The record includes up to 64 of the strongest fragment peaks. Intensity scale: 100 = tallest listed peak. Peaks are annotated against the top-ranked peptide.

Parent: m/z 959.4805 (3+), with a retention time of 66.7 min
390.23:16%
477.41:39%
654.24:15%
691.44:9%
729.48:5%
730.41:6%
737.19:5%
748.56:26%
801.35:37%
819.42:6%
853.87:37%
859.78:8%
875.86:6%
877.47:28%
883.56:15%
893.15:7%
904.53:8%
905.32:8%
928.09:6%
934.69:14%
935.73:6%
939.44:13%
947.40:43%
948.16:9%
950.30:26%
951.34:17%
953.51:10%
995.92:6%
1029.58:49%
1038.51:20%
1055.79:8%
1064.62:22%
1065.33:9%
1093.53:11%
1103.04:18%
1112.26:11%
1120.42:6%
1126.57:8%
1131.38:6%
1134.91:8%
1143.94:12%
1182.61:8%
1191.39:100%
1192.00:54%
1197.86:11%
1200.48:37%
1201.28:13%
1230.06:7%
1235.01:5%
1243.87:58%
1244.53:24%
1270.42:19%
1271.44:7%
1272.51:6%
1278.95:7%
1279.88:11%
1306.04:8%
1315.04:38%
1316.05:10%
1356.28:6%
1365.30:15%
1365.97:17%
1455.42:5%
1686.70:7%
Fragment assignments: 390.23: y4; 477.41: y5; 691.44: y7; 748.56: y8; 934.69: y10; 1038.51: y22^2+; 1112.26: y23^2+; 654.24: b7; 801.35: b8; 893.15: b18^2+; 1029.58: b21^2+; 1065.33: b22^2+; 1093.53: b23^2+; 1143.94: b24^2+; 1200.48: b25^2+; 1243.87: b26^2+; 1279.88: b27^2+; 1315.04: b28^2+; 1365.97: b29^2+; 730.41: y8-H2O; 1192.00: b25-H2O^2+; 953.51: p-H2O^3+; 935.73: y10 isotope
Best match: IDAPEGAFPQGTTAVVTEASDAGTISAATK, 0.90
Modified residues: none; Error: +3.8 ppm; Matched intensity: 47%; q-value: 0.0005; Protein match: Listeria/Bacterioides repeat-containing protein (SAMN02745229_03511, A0A1M6DFM6); Taxon: Butyrivibrio fibrisolvens

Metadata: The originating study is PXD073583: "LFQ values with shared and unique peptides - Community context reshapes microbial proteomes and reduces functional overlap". Conditions of this sample: medium: YCFA medium. The proteins underwent trypsin digestion. These are CID spectra. Fragments were measured at unit resolution, so match them within 0.5 m/z.